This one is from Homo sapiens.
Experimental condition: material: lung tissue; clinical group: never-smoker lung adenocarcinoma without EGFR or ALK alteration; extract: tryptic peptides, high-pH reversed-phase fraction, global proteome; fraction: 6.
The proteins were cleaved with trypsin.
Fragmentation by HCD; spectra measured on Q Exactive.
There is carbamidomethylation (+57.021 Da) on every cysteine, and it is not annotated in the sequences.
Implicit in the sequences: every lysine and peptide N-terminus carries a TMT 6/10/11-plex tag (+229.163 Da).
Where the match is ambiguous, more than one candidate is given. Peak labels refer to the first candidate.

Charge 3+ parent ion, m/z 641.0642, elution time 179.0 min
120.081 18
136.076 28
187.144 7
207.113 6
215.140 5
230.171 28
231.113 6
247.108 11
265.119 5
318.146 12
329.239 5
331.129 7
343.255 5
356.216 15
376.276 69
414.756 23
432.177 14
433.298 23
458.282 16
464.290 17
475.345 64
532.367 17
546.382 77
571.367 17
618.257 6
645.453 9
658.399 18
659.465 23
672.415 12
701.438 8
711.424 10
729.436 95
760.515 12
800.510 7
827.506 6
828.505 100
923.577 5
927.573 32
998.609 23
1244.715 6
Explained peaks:
376.28 y1
475.35 y2
546.38 y3
659.47 y4
760.52 y5
923.58 y6
343.26 b1
458.28 b2
571.37 b3
658.40 b4
729.44 b5
828.51 b6
927.57 b7
998.61 b8
711.42 b5-H2O
1244.72 b10-H2O
701.44 a5
800.51 a6
187.14 internal TI-CO
215.14 internal TI
247.11 internal YT-H2O
265.12 internal YT
136.08 immonium Y
230.17 cleaved tag
Rank 1: IDISAVVAYTIAVK
Probability: 0.99
Mass error: +0.3 ppm
Explained intensity: 77%
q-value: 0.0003
From protein: FACT complex subunit SPT16 (SUPT16H, Q9Y5B9)
Measured neutral mass: 1920.171 Da